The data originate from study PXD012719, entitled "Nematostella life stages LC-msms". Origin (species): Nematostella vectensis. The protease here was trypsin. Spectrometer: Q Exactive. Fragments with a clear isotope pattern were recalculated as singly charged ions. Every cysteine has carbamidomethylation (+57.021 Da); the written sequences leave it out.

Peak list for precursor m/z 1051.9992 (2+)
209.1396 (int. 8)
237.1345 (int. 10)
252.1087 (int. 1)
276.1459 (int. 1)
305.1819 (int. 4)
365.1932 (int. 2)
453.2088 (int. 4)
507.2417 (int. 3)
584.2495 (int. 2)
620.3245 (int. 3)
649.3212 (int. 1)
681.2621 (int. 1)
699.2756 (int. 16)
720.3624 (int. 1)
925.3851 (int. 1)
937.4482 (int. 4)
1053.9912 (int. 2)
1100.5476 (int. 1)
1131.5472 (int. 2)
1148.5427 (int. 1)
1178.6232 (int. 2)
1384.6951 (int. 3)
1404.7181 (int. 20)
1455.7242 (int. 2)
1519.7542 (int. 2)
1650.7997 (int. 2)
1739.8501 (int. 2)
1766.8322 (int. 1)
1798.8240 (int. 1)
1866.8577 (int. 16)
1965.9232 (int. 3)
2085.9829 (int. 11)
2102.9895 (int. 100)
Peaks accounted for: 305.1819 y3; 507.2417 y5; 620.3245 y6; 937.4482 y9; 1178.6232 y11; 1404.7181 y13; 1519.7542 y14; 1650.7997 y15; 1866.8577 y17; 1965.9232 y18; 237.1345 b2; 453.2088 b4; 584.2495 b5; 699.2756 b6; 1798.8240 b16; 681.2621 b6-H2O; 1148.5427 b10-H2O; 209.1396 a2; 2102.9895 prec
First choice: HVTDMDPEKISTELSDSAK
Probability: 99%
PTMs: none
Molecular formula: C87H143N23O35S
Precursor mass error: +0.0 ppm
Cleavages seen: 10 of 18
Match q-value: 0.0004
Order not shown by the fragments: T3-D4, P7-E8, K9-I10, S11-E13, S15-D16, S17-K19